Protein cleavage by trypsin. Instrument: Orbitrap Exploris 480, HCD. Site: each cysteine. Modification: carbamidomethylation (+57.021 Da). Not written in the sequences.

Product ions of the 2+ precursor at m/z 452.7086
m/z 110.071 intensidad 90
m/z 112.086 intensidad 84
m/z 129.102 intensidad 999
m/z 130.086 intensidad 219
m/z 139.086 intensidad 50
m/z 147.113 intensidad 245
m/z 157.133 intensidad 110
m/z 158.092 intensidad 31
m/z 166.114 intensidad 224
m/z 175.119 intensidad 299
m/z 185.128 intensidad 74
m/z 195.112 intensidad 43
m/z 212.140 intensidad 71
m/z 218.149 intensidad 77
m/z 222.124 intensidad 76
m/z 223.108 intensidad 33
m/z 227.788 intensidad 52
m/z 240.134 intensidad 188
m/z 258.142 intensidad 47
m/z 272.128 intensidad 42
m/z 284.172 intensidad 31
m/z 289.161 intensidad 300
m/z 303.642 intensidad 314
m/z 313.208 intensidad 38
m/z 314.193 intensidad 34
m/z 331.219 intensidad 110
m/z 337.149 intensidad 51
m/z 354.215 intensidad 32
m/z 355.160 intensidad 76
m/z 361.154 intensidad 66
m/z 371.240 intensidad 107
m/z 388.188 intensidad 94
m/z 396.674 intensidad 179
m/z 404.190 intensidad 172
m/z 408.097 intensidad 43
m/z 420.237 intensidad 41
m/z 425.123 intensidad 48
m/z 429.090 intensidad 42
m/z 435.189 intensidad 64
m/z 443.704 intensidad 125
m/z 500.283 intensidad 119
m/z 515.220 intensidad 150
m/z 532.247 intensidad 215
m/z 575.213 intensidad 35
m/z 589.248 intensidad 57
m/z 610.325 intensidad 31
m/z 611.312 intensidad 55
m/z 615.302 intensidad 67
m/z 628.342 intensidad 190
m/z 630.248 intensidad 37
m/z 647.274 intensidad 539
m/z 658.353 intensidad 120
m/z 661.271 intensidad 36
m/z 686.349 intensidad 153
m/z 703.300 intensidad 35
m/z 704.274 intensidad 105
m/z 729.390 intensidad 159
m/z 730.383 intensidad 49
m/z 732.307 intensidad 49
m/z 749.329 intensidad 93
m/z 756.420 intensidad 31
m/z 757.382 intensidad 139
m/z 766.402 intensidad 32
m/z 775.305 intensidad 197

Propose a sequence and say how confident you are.
KEDENNR
ID confidence: 0.90
Also possible: none

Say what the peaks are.
- y5, 647.274
- y2, 289.161
- y1, 175.119
- y4, 532.247
- b2-H2O, 240.134
- y4-NH3, 515.220
- precursor-H2O(2+), 443.704
- Imm-R-NH3, 112.086
- b3-H2O, 355.160
- b2, 258.142
- y5-NH3, 630.248
- y1-NH3, 158.092